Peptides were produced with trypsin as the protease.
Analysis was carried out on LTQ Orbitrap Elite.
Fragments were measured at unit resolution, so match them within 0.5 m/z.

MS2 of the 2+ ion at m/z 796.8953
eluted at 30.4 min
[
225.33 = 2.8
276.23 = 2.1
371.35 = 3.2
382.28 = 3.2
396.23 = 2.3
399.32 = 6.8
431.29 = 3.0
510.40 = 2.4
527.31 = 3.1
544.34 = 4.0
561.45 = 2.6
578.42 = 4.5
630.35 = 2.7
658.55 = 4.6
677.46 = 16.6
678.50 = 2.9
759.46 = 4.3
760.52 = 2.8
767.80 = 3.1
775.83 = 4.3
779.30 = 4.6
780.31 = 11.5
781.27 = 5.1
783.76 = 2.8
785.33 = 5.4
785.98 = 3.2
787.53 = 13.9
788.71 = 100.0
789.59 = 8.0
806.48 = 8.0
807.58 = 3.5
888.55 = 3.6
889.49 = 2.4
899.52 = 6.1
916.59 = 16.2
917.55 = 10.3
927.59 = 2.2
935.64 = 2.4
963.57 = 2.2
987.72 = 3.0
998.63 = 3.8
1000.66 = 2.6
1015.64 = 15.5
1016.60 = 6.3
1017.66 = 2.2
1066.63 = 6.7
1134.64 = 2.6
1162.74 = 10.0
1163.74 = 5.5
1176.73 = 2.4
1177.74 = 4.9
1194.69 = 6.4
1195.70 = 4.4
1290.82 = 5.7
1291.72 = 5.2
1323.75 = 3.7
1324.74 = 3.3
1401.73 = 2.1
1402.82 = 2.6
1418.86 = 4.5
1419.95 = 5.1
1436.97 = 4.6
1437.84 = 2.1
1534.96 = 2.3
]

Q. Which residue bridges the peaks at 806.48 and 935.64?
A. That is a gap of 129.16, so it matches glutamate (E) (residue mass 129.04).

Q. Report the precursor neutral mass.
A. From (m/z − 1.00728) × 2 we get 1591.776 Da.

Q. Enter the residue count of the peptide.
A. 12 residues in total.

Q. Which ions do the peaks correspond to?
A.
ion	m/z
y3 +QQR	431.29
y4 +F	578.42
y5 +V	677.46
y6 +E	806.48
y7 +E	935.64
y8 +M	1066.63
y9 +Q	1194.69
y10 +E	1323.75
y11 +L	1436.97
b3 +RLE	399.32
b4 +Q	527.31
b5 +M	658.55
b6 +E	787.53
b7 +E	916.59
b8 +V	1015.64
b9 +F	1162.74
b10 +Q	1290.82
y4-NH3	561.45
y9-H2O	1176.73
y9-NH3	1177.74
b3-NH3	382.28
b4-NH3	510.40
b7-NH3	899.52
b8-NH3	998.63
b11-NH3	1401.73
a3	371.35
a7	888.55
y5 13C	678.50
y6 13C	807.58
b8 13C	1016.60
b9 13C	1163.74
y9 13C	1195.70
b10 13C	1291.72
y10 13C	1324.74
y11 13C	1437.84

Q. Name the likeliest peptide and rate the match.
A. RLEQMEEVFQQR (confident, 99%)